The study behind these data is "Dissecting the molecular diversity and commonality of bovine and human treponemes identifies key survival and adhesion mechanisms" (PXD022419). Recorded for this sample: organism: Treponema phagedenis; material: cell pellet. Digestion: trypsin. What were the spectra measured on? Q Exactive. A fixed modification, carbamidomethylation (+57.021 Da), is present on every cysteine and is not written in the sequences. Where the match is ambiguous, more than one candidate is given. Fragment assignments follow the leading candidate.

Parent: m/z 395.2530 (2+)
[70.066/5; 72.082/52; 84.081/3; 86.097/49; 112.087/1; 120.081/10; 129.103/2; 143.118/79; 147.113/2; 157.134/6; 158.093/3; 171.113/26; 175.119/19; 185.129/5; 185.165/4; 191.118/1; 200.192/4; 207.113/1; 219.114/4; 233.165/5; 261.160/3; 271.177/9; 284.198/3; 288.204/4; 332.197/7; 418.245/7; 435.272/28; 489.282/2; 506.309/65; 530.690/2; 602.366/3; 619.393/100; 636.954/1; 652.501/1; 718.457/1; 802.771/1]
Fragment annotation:
  72.08 Imm-V
  86.10 Imm-L/I
  112.09 Imm-R-NH3
  120.08 Imm-F
  143.12 a2+
  157.13 int LA-CO
  158.09 y1-NH3+
  171.11 b2+
  175.12 y1+
  185.13 int LA
  191.12 int AF-CO
  219.11 int AF
  233.17 int FL-CO
  261.16 int FL
  271.18 y2-NH3+
  284.20 b3+
  288.20 y2+
  332.20 int LAF
  418.25 y3-NH3+
  435.27 y3+
  489.28 y4-NH3+
  506.31 y4+
  602.37 y5-NH3+
  619.39 y5+
  718.46 y6+
Ranked matches:
#1 AVLAFLR | confident
Calculated mass: 788.4909 Da
Mass error: +0.7 ppm
Intensity explained: 95%
Backbone bonds with an ion: 6 of 6
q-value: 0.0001
Order not fixed by the main ion series: none